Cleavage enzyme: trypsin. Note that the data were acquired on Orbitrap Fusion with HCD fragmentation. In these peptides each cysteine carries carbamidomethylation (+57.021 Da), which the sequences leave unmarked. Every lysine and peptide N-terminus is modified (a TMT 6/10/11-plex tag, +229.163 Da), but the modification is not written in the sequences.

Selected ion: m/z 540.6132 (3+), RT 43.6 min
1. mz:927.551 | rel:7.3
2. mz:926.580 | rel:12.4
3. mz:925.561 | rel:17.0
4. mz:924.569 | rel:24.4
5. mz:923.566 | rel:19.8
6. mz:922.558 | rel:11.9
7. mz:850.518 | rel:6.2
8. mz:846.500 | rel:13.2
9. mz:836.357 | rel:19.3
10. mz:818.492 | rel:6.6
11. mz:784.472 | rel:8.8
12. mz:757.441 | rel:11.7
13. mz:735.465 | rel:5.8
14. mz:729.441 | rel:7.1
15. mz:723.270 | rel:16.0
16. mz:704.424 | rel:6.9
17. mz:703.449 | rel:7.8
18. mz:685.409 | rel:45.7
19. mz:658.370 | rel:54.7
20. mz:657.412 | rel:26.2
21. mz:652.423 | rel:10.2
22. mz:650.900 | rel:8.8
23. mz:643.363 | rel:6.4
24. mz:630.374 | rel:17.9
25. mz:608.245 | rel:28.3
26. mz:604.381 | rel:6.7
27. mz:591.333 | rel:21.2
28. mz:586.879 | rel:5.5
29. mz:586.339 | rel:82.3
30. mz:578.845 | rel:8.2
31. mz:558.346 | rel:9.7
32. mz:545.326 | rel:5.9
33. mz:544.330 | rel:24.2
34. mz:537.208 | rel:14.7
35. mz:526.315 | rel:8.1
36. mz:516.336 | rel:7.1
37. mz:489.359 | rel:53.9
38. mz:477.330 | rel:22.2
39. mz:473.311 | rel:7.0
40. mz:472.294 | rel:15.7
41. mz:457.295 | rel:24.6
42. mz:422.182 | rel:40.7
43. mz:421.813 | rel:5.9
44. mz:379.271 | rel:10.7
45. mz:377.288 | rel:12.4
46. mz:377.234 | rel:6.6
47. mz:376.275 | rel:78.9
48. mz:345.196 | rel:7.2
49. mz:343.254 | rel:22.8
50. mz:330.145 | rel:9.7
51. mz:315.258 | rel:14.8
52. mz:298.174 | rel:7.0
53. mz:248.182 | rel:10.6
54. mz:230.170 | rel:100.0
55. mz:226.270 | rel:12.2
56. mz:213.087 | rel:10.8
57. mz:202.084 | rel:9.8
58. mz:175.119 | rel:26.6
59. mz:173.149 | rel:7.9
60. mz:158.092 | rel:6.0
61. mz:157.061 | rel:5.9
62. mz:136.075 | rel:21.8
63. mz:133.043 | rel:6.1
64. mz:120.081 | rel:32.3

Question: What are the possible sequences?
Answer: IENVVLDAN[+0.9840]CSR [99%]

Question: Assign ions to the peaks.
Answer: 133.043 -> Imm-C(cam); 158.092 -> y1-NH3; 175.119 -> y1; 230.170 -> tag ion; 315.258 -> a1; 343.254 -> b1; 422.182 -> y3; 472.294 -> b2; 537.208 -> y4; 558.346 -> a3; 586.339 -> b3; 608.245 -> y5; 657.412 -> a4; 685.409 -> b4; 723.270 -> y6; 784.472 -> b5; 836.357 -> y7

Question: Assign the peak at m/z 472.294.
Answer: You are looking at b2 at m/z 472.294, which corresponds to the first 2 residues (IE), charge 1+.